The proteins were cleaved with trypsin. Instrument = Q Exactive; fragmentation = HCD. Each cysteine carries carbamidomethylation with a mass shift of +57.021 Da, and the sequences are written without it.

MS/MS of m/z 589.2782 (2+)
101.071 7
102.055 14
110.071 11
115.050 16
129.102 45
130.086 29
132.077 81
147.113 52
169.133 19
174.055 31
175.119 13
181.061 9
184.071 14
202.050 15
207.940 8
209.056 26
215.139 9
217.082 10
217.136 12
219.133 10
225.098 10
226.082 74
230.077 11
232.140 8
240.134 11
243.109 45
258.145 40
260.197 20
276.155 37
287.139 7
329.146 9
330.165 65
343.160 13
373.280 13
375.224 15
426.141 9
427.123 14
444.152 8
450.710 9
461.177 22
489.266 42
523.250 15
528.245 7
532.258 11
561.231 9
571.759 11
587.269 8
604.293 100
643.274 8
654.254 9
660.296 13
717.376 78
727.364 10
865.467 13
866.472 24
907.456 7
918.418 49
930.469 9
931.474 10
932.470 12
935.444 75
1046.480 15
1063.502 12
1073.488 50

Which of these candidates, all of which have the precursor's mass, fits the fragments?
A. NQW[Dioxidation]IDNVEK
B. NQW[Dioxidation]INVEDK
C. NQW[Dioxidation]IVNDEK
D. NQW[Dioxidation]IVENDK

The answer is A.

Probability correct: 90%
Matched peaks:
147.113 y1
276.155 y2
375.224 y3
489.266 y4
604.293 y5
717.376 y6
935.444 y7
1063.502 y8
532.258 y8++
243.109 b2
461.177 b3
129.102 y1-H2O
130.086 y1-NH3
258.145 y2-H2O
587.269 y5-NH3
918.418 y7-NH3
1046.480 y8-NH3
523.250 y8-H2O++
225.098 b2-H2O
226.082 b2-NH3
444.152 b3-NH3
230.077 DN internal
329.146 DNV internal
343.160 IDN internal
561.231 W[Dioxidation]IDN internal
101.071 imm. Q
102.055 imm. E